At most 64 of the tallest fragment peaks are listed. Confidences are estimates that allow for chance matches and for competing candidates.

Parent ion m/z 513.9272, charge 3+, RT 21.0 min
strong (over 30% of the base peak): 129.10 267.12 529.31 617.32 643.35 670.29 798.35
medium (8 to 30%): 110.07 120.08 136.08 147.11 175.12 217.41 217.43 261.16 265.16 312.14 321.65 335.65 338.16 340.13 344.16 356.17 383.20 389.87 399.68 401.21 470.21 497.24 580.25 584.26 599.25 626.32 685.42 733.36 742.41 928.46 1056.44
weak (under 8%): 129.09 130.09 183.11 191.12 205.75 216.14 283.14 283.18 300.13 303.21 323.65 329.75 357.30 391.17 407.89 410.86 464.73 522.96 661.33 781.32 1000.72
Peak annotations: 147.11: y1, 303.21: y2, 529.31: y4, 265.16: y4(2+), 643.35: y5, 742.41: y6, 661.33: y11(2+), 356.17: b3, 470.21: b4, 599.25: b5, 300.13: b5(2+), 670.29: b6, 335.65: b6(2+), 798.35: b7, 399.68: b7(2+), 129.10: y1-18, 130.09: y1-17, 626.32: y5-17, 338.16: b3-18, 781.32: b7-17, 391.17: b7-17(2+), 191.12: a2, 383.20: int(PER), 497.24: int(NPER), 110.07: imm H, 120.08: imm F
Interpretation: AFHNEAQVNPERK - very strong
Explained intensity: 59%; Species: Mus musculus; Measured neutral mass: 1538.760 Da; Stretches of unproven order: A1-F2, P10-E11

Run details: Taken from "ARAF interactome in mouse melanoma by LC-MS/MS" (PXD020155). Origin (species): Mus musculus. Experimental condition: strain: NRAS-mutated mouse melanoma cells; material: cultured melanoma cells; medium: HAM F-12 with 10% fetal bovine serum; extract: anti-ARAF immunoprecipitation, on-bead tryptic digest. Peptides were generated by digestion with trypsin. Instrument: Q Exactive HF-X (fragmentation by HCD).